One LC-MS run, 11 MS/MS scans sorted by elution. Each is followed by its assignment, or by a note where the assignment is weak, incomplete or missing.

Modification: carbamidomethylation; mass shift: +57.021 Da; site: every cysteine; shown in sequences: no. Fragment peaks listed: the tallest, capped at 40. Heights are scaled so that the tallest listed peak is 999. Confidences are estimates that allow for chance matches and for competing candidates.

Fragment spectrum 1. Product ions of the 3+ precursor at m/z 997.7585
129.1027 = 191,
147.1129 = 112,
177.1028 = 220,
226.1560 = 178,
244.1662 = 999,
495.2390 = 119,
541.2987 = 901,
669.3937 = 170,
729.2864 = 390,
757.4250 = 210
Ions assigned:
244.17: y2
541.30: y5
729.29: b6
177.10: a2
129.10: y1-H2O
226.16: y2-H2O
669.39: y6
147.11: y1
Top candidate: GFEEEHKDSDDDSSDDEQEKKPEAPK
Match confidence: tentative
Measured neutral mass: 2990.254 Da

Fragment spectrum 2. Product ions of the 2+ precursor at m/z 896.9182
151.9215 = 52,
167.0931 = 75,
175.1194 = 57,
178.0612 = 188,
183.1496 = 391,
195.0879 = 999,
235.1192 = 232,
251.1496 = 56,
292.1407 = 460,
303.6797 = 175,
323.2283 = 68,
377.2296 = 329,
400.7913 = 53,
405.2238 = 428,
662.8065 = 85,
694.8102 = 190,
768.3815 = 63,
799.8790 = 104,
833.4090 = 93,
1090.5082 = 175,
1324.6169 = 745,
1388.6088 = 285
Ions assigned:
195.09: b2
1324.62: y14-CH4SO
292.14: b3
405.22: b4
377.23: a4
1388.61: y14
235.12: int(HP)
694.81: y14 2+
1090.51: y12-CH4SO
799.88: y16 2+
662.81: y14-CH4SO 2+
167.09: a2
175.12: y1
Top candidate: GHPIPHGGM[+15.9949]QGGFGGQSR
Match confidence: tentative
Measured neutral mass: 1791.822 Da

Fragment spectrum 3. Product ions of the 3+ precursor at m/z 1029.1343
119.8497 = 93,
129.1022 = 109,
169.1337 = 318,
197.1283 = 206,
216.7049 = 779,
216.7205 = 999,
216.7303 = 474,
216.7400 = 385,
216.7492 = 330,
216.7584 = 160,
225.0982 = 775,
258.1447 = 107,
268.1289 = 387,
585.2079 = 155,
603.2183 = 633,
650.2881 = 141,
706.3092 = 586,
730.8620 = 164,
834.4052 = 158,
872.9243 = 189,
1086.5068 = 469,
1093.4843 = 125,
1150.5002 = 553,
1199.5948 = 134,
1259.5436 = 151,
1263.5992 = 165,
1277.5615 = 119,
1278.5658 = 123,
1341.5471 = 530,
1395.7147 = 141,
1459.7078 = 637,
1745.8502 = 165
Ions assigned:
225.10: b2
1459.71: y14
603.22: b6
706.31: y6
1150.50: y11
1341.55: b15
1086.51: y11-CH4SO
169.13: int(PV-CO)
197.13: int(PV)
872.92: y17 2+
1263.60: y12
834.41: y7
585.21: b6-H2O
1395.71: y14-CH4SO
1199.59: y12-CH4SO
1093.48: y10
129.10: y1-H2O
258.14: y2-H2O
Top candidate: SHM[+15.9949]SGSPGPGGSNTAPSTPVIGGSDKPGM[+15.9949]EEK
Match confidence: good
Measured neutral mass: 3084.381 Da

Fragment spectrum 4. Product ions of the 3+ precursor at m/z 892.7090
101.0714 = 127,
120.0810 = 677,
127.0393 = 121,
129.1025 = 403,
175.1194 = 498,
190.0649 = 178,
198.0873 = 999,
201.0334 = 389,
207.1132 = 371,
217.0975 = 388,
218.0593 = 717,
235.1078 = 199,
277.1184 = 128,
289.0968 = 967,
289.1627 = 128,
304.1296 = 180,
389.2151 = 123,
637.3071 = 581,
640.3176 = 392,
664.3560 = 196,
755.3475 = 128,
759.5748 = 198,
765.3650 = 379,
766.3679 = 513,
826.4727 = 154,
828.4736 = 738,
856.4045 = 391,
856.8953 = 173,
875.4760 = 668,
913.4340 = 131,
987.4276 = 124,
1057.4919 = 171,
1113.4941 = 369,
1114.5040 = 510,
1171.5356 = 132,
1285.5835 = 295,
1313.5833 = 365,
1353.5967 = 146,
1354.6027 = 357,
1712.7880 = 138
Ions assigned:
289.10: b3
218.06: b2
1114.50: y10 M+1
129.10: y1-H2O
640.32: y6
856.40: y16 2+
1113.49: y10
1313.58: y12
190.06: a2
755.35: y7
101.07: immonium Q
987.43: y18 2+
389.22: y4
Top candidate: GCAADDIM[+15.9949]DPTSLAETQEDHNGGQK
Match confidence: good
Measured neutral mass: 2675.105 Da

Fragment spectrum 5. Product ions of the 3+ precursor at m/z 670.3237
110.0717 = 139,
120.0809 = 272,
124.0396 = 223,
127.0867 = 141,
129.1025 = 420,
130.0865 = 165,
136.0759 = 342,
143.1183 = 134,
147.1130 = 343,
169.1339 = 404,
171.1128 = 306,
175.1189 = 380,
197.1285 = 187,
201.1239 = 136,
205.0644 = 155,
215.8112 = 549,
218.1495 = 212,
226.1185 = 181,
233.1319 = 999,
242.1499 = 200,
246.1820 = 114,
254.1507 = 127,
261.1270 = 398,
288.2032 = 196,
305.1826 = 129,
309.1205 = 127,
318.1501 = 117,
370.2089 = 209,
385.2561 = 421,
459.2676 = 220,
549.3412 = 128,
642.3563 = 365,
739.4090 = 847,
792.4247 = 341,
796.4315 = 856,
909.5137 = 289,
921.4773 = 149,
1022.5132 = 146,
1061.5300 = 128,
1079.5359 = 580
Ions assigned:
796.43: y7
739.41: y6
175.12: y1
642.36: y5
909.51: y8
370.21: y6 2+
288.20: y2
205.06: b2
318.15: int(M[+15.9949]LG)
Top candidate: GM[+15.9949]QGPPPQGSM[+15.9949]LGPPQELR
Match confidence: good
Measured neutral mass: 2007.949 Da

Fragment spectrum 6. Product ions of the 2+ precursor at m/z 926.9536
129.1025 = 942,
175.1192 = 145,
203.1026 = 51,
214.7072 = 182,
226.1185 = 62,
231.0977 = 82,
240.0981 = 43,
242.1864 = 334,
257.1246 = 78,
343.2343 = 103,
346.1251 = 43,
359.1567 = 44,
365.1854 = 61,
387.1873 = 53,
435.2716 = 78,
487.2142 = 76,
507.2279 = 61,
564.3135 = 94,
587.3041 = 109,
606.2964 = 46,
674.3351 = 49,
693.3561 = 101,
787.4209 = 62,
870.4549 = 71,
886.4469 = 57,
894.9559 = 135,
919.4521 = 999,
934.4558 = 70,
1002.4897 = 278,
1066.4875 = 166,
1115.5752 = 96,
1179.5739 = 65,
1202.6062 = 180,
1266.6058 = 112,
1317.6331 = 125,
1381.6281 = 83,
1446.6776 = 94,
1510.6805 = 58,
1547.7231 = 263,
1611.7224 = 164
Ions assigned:
919.45: y7
242.19: b2
1002.49: y8-CH4SO
1547.72: y13-CH4SO
1202.61: y10-CH4SO
1066.49: y8
1611.72: y13
175.12: y1
894.96: parent-CH4SO 2+
1317.63: y11-CH4SO
1266.61: y10
587.30: b5
343.23: b3
693.36: y5
1115.58: y9-CH4SO
1446.68: y12-CH4SO
564.31: y4
1381.63: y11
231.10: int(TE)
435.27: y3
870.45: b8-CH4SO
934.46: b8
1179.57: y9
787.42: b7
1510.68: y12
203.10: int(TE-CO)
674.34: b6
346.13: int(TED)
Top candidate: LKTEDSLM[+15.9949]PEEEFLR
Match confidence: firm
Measured neutral mass: 1851.893 Da

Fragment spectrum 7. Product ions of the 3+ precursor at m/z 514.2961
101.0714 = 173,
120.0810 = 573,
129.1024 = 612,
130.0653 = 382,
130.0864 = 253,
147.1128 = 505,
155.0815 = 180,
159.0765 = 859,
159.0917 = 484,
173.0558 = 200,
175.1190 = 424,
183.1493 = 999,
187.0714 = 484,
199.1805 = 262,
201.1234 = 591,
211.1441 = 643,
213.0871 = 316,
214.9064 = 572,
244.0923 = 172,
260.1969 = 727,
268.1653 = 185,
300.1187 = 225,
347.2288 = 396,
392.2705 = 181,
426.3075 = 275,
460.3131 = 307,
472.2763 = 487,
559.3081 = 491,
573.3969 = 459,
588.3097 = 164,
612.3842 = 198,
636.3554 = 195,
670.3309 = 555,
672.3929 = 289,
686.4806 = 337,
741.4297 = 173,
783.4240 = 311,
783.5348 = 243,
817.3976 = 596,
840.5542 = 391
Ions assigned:
260.20: y2
129.10: y1-H2O
147.11: y1
559.31: y5
472.28: y4
159.09: immonium W
783.42: y7-NH3
672.39: y6
426.31: b4
130.09: y1-NH3
300.12: int(SPD)
612.38: b5
741.43: b6
101.07: immonium Q
Top candidate: KLAIWEQLSPDIK
Match confidence: firm
Measured neutral mass: 1539.866 Da

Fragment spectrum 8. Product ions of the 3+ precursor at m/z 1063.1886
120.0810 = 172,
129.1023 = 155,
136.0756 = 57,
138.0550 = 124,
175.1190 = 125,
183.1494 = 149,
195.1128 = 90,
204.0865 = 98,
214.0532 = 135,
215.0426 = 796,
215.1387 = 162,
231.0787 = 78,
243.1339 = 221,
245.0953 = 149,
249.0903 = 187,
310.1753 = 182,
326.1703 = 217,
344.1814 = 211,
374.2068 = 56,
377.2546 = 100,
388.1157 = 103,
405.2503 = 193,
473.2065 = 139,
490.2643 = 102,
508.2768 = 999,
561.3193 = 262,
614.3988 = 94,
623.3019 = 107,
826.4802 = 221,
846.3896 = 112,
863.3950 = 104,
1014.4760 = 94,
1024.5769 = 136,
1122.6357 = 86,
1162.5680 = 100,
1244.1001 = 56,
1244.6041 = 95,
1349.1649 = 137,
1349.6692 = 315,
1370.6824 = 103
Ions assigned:
508.28: y4
1349.67: y22 2+ M+1
243.13: b2
326.17: b3-H2O
344.18: b3
249.09: int(TM[+15.9949])
310.18: y2
215.14: a2
129.10: y1-H2O
245.10: int(M[+15.9949]P)
473.21: b4-H2O
1349.16: y22 2+
623.30: y5
1370.68: y11
490.26: y4-H2O
1162.57: y19 2+
1244.60: y20 2+ M+1
1014.48: y8
231.08: int(TM[+15.9949]-H2O)
136.08: immonium Y
1244.10: y20 2+
374.21: int(PLY)
Top candidate: LETM[+15.9949]PLYLEDDIRPDIKDDIYDPTYK
Match confidence: good
Measured neutral mass: 3186.544 Da

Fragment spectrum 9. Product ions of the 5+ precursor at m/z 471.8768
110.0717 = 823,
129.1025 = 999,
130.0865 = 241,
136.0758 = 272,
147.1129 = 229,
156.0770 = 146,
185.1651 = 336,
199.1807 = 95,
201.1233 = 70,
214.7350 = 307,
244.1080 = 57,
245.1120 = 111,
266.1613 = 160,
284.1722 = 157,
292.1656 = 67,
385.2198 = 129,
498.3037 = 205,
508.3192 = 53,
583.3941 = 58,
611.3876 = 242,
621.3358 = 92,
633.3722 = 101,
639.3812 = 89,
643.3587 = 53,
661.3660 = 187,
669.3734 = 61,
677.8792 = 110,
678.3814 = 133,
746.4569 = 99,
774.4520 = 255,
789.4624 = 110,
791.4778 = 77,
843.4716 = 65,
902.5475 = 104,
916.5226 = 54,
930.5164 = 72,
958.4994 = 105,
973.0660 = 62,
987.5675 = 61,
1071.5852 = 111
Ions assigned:
129.10: y1-H2O
110.07: immonium H
185.17: a2
136.08: immonium Y
130.09: y1-NH3
147.11: y1
498.30: int(IDRI)
266.16: y2-H2O
284.17: y2
678.38: y11 2+ M+1
385.22: int(IDR)
677.88: y11 2+
621.34: y10 2+
643.36: y5
Top candidate: VIDRILYKLDDLVRPYVHK
Match confidence: good
Measured neutral mass: 2354.348 Da

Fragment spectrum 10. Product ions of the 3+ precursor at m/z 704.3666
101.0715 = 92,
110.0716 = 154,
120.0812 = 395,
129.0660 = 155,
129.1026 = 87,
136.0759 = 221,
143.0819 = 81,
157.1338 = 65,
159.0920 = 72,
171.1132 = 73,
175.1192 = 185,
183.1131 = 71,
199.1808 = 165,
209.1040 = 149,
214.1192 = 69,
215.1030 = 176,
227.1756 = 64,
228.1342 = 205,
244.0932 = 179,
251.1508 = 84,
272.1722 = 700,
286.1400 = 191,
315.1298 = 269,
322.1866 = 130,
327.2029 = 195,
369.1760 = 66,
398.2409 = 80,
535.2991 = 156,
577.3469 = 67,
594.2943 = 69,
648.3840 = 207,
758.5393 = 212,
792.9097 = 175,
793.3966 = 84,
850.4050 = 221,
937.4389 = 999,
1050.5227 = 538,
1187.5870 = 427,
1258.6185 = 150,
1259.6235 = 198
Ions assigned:
937.44: y9
272.17: y2
1050.52: y10
1187.59: y11
120.08: immonium F
850.41: y8
228.13: b3
1259.62: y12 M+1
327.20: int(ALAA)
286.14: int(AVD)
175.12: y1
215.10: int(VD)
792.91: y16 2+
129.07: b2
110.07: immonium H
1258.62: y12
209.10: int(AH)
322.19: int(LAH)
101.07: a2
251.15: int(HI)
143.08: int(AA)
171.11: int(AV)
594.29: y11 2+
214.12: int(AAA)
Top candidate: GAVDALAAALAHISGASSFEPR
Match confidence: firm
Measured neutral mass: 2110.078 Da

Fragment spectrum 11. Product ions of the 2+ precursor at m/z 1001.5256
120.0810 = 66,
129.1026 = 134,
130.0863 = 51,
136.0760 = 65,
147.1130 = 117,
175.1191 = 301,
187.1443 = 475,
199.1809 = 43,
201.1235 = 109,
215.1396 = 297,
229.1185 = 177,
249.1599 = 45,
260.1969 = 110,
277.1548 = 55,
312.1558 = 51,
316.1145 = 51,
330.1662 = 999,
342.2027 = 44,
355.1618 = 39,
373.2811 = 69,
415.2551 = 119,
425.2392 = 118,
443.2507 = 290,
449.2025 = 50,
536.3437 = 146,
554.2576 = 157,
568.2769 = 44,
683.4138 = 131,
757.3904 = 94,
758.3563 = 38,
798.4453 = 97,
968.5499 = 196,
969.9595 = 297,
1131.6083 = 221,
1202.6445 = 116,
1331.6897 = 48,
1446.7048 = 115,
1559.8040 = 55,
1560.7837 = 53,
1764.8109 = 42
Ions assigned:
330.17: b3
187.14: a2
215.14: b2
443.25: b4
1131.61: y9
968.55: y8
229.12: int(LD)
536.34: y4
129.10: y1-H2O
683.41: y5
415.26: a4
425.24: b4-H2O
147.11: y1
1202.64: y10
1446.70: y12
260.20: y2
201.12: int(LD-CO)
798.45: y6
373.28: y3
120.08: immonium F
136.08: immonium Y
277.15: int(YI)
1559.80: y13
312.16: b3-H2O
130.09: y1-NH3
316.11: int(DEA)
449.20: int(YGLD)
1331.69: y11
249.16: int(YI-CO)
342.20: int(LDL)
Top candidate: TLDLIDEAYGLDFYILK
Match confidence: firm
Measured neutral mass: 2001.037 Da

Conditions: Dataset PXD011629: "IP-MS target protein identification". Sample details: material: SDS-PAGE gel band of immunoprecipitate; treatment: immunoprecipitation with monoclonal antibody; extract: antibody pull-down, in-gel digest. Proteolysis was carried out with trypsin. Precursors were fragmented using HCD.